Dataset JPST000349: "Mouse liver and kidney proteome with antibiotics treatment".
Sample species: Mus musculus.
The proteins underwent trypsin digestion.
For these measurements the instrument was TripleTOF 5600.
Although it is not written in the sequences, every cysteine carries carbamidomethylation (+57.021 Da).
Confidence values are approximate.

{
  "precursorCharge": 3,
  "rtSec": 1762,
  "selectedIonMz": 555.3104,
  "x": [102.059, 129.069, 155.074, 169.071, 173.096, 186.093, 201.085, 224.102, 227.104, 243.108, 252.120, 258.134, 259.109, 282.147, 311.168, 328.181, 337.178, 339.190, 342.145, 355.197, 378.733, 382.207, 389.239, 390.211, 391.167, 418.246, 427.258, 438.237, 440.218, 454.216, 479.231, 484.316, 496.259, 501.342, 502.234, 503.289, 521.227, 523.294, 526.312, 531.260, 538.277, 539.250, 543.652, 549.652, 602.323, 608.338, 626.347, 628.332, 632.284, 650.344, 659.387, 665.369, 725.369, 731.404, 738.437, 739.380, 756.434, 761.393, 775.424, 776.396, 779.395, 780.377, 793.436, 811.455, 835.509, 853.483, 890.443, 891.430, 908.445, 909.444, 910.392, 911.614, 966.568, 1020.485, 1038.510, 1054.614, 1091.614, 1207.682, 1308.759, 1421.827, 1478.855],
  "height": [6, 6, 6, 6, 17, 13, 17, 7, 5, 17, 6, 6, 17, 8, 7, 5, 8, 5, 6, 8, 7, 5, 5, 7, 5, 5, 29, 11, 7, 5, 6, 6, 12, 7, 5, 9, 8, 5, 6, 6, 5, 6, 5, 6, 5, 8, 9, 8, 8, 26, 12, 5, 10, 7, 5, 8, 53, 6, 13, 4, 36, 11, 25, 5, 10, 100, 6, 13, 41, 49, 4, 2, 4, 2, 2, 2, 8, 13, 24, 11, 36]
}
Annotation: [(243.11, "b3"), (355.20, "GPSL internal"), (418.25, "y8-H2O++"), (440.22, "b5-NH3"), (496.26, "b6-H2O"), (659.39, "y6"), (731.40, "y15-NH3++"), (738.44, "y7-H2O"), (756.43, "y7"), (853.48, "y8"), (966.57, "y9"), (1207.68, "y12"), (1421.83, "y14"), (1478.86, "y15")]
Assignment: GQGLTGPSLPPGTPTRK
Probability correct: 0.90
Modifications: none
Matched intensity: 31%
Backbone bonds with an ion: 7 of 16
Species: Mus musculus
Precursor neutral mass: 1662.909 Da
Stretches of unproven order: G1-Q2, L4-T5, G6-S8, G12-K17